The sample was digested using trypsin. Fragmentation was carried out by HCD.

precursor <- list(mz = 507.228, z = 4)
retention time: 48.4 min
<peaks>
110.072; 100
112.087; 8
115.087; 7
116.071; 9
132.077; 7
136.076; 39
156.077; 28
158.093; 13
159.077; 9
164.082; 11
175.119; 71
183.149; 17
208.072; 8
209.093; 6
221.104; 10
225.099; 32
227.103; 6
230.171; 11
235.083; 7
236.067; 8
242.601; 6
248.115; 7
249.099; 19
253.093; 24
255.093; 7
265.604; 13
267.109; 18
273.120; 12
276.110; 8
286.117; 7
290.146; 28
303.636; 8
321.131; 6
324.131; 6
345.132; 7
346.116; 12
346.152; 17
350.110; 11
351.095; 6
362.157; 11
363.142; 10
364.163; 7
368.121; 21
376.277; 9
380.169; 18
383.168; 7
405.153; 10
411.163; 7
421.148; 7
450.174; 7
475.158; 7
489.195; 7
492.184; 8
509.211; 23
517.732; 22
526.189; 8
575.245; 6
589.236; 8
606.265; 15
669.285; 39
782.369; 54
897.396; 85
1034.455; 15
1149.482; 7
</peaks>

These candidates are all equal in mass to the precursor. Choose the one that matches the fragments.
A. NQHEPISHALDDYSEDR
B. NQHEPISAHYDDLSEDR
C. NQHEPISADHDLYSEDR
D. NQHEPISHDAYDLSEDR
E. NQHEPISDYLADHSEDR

Result: C, NQHEPISADHDLYSEDR. The b and y ions that match come to 8 for A, 8 for B, 13 for C, 7 for D and 6 for E.

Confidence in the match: high
Explained peaks: 110.072: Imm-H, 897.396: y7+, 175.119: y1+, 782.369: y6+, 669.285: y5+, 136.076: Imm-Y, 225.099: b2-H2O+, 290.146: y2+, 253.093: int. DH, 509.211: b4+, 517.732: y8++, 368.121: int. DHD, 249.099: int. HE-H2O, 380.169: b3+, 267.109: int. HE, 346.152: int. HEP-H2O, 606.265: b5+, 1034.455: y8+, 158.093: y1-NH3+, 273.120: y2-NH3+, 362.157: b3-H2O+, 363.142: b3-NH3+, 159.077: int. SA, 492.184: b4-NH3+, 589.236: b5-NH3+, 112.087: Imm-R-NH3, 303.636: b5++, 1149.482: y9+, 411.163: int. SADH, 489.195: y4-NH3+, 364.163: int. HEP, 227.103: int. EP, 324.131: int. ADH, 209.093: int. EP-H2O, 575.245: y9++